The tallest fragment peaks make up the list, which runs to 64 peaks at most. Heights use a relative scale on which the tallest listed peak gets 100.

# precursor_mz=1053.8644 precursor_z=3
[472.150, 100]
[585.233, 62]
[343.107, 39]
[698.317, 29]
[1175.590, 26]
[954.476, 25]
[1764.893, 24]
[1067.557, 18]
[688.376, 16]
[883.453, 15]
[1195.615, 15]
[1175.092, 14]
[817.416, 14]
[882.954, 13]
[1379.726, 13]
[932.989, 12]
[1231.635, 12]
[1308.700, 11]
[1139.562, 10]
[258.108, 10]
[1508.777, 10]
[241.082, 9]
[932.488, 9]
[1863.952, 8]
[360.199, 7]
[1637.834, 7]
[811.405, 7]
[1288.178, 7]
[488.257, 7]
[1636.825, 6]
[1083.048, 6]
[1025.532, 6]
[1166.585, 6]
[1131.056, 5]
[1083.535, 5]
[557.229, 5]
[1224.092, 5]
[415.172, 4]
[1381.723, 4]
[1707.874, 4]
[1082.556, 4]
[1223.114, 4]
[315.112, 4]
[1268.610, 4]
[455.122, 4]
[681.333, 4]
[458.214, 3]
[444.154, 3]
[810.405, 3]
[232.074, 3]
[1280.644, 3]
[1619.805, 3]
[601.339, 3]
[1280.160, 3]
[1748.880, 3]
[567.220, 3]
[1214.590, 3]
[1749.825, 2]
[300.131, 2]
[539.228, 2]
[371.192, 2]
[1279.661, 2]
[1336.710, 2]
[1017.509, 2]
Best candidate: C(pyrocam)AQELLLANNWVGAQEALQLHESLQGQR
Reliability: likely, 70%
Precursor neutral mass: 3158.571 Da
Marked peaks: 360.199 y3, 488.257 y4, 601.339 y5, 688.376 y6, 817.416 y7, 954.476 y8, 1067.557 y9, 1195.615 y10, 1308.700 y11, 1379.726 y12, 1508.777 y13, 1636.825 y14, 1707.874 y15, 1764.893 y16, 882.954 y16(2+), 1863.952 y17, 932.488 y17(2+), 1025.532 y18(2+), 1082.556 y19(2+), 1139.562 y20(2+), 1175.092 y21(2+), 1231.635 y22(2+), 1288.178 y23(2+), 343.107 b3, 472.150 b4, 585.233 b5, 698.317 b6, 811.405 b7, 1619.805 y14-17, 810.405 y14-17(2+), 1131.056 y20-17(2+), 1166.585 y21-17(2+), 1223.114 y22-17(2+), 1279.661 y23-17(2+), 455.122 b4-17, 567.220 b5-18, 315.112 a3, 444.154 a4, 258.108 int. QE, 300.131 int. ANN, 371.192 int. QEL, 415.172 int. NNW, 883.453 y16(2+) iso1, 932.989 y17(2+) iso1, 1175.590 y21(2+) iso1, 1280.160 y23-17(2+) iso1, 1637.834 y14 iso1

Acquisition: The sample material stems from Homo sapiens. Paclitaxel-arrested 293T cells lysed, anti-FLAG immunoprecipitation, SDS-PAGE, in-gel tryptic digestion; nano-LC C18 120 min gradient, Q Exactive HF-X DDA, ion trap CID MS/MS; Sequest HT/Proteome Discoverer and SAINT scoring. Recorded for this sample: strain: HEK293T; material: cells; treatment: paclitaxel (mitotic arrest); time: mitosis; medium: DMEM with 10% fetal bovine serum; extract: anti-FLAG immunoprecipitation, in-gel digest. Proteolytic enzyme: trypsin. The fragmentation method was HCD.